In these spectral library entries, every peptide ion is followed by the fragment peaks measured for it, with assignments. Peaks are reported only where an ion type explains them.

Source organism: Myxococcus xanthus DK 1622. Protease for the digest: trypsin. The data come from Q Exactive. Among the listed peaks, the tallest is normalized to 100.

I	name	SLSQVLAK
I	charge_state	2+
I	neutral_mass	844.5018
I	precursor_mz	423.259
60.045;8 [a1+]
72.082;69 [Imm-V]
84.045;3 [Imm-Q-NH3]
84.082;21 [Imm-K-NH3]
86.097;81 [Imm-L/I]
101.071;5 [Imm-Q]
129.102;28 [y1-H2O+]
130.086;23 [y1-NH3+]
147.113;38 [y1+]
173.129;100 [a2+]
183.113;2 [b2-H2O+]
200.140;3 [y2-H2O+]
201.123;18 [b2+]
216.098;14 [int. SQ]
218.150;8 [y2+]
228.135;3 [int. QV]
315.166;14 [int. SQV]
331.235;8 [y3+]
428.253;4 [int. LSQV]
430.302;4 [y4+]
645.393;26 [y6+]
$$$$
Posterior probability: 0.99

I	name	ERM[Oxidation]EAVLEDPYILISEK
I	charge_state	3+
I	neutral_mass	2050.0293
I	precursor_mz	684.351
147.113;15 [y1+]
358.161;23 [b6-NH3++]
363.187;48 [y3+]
374.209;25 [int. PYI]
376.151;12 [int. DPY]
476.271;31 [y4+]
481.781;39 [y8++]
487.291;19 [int. PYIL]
589.356;49 [y5+]
633.266;43 [b5+]
668.335;18 [b6-CH4SO+]
702.442;43 [y6+]
704.338;21 [a6+]
714.322;12 [b6-H2O+]
732.334;100 [b6+]
781.418;10 [b7-CH4SO+]
845.419;31 [b7+]
865.503;33 [y7+]
910.465;10 [b8-CH4SO+]
962.556;66 [y8+]
974.460;15 [b8+]
1025.491;34 [b9-CH4SO+]
1077.584;27 [y9+]
1089.484;31 [b9+]
1168.533;14 [b10-H2O+]
1206.628;18 [y10+]
$$$$
Posterior probability: 0.99

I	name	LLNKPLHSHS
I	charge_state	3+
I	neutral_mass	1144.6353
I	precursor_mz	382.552
84.081;18 [Imm-K-NH3]
86.097;100 [Imm-L/I]
110.072;18 [Imm-H]
199.180;17 [a2+]
225.098;6 [y2-H2O+]
227.175;2 [b2+]
228.135;2 [int. LN]
243.109;4 [y2+]
243.146;4 [int. NK]
251.150;2 [int. LH]
330.137;3 [y3+]
339.173;2 [y6++]
348.202;3 [int. PLH]
403.220;3 [y7++]
435.235;2 [int. PLHS]
460.241;3 [y8++]
467.200;6 [y4+]
516.786;3 [y9++]
572.290;2 [int. PLHSH]
580.281;2 [y5+]
659.321;4 [y6-H2O+]
677.337;18 [y6+]
$$$$
Posterior probability: 0.99

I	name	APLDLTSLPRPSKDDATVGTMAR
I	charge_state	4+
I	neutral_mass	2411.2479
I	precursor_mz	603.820
169.097;32 [b2+]
175.119;36 [y1+]
326.171;26 [int. PLD]
478.248;15 [y4+]
535.266;100 [y5+]
586.060;9 [y22++++]
634.335;43 [y6+]
711.035;9 [y20+++]
735.382;27 [y7+]
801.408;29 [y15++]
806.425;14 [y8+]
901.463;39 [y17++]
951.990;31 [y18++]
1008.531;9 [y19++]
1066.045;10 [y20++]
$$$$
Posterior probability: 0.99

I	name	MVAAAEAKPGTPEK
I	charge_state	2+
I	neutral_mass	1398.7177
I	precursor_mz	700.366
104.053;19 [Imm-M]
129.102;23 [y1-H2O+]
130.087;8 [y1-NH3+]
143.081;10 [int. AA]
147.113;25 [y1+]
200.139;6 [int. AK]
201.087;5 [int. AE]
203.121;100 [a2+]
214.118;21 [int. AAA]
227.102;5 [int. PE]
231.116;57 [b2+]
242.150;7 [int. VAA]
258.143;4 [y2-H2O+]
272.124;7 [int. AAE]
276.153;8 [y2+]
302.153;45 [b3+]
313.187;33 [int. VAAA]
343.160;9 [int. AAAE]
373.209;26 [y3+]
444.227;5 [b5+]
549.794;9 [y11++]
573.268;4 [b6+]
585.312;21 [y12++]
610.319;9 [y6-H2O+]
628.330;59 [y6+]
634.844;6 [y13++]
756.424;13 [y7+]
827.462;21 [y8+]
938.501;4 [y9-H2O+]
1098.580;16 [y11+]
1169.619;31 [y12+]
$$$$
Posterior probability: 0.99

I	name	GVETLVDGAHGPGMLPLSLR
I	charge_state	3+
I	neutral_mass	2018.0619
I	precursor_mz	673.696
155.082;9 [int. GP]
157.097;69 [b2+]
175.119;36 [y1+]
183.149;11 [int. LP-CO]
187.144;10 [int. TL-CO]
195.088;7 [int. HG]
201.123;11 [int. LS]
211.144;11 [int. LP]
213.087;25 [int. ET-H2O]
215.140;13 [int. TL]
229.117;12 [int. VE]
231.099;13 [int. ET]
266.125;9 [int. GAH]
286.141;16 [b3+]
293.190;11 [y5++]
369.177;22 [b4-H2O+]
375.236;10 [y3+]
381.152;9 [int. DGAH]
387.189;17 [b4+]
482.263;15 [b5-H2O+]
585.372;66 [y5+]
589.330;50 [y11++]
653.358;36 [y13++]
698.460;17 [y6+]
710.871;41 [y14++]
760.407;65 [y15++]
816.947;28 [y16++]
858.468;7 [y17-H2O++]
867.475;35 [y17++]
886.521;7 [y8+]
922.991;16 [b19++]
931.994;18 [y18++]
983.571;59 [y9+]
1040.594;100 [y10+]
1177.652;18 [y11+]
$$$$
Posterior probability: 0.99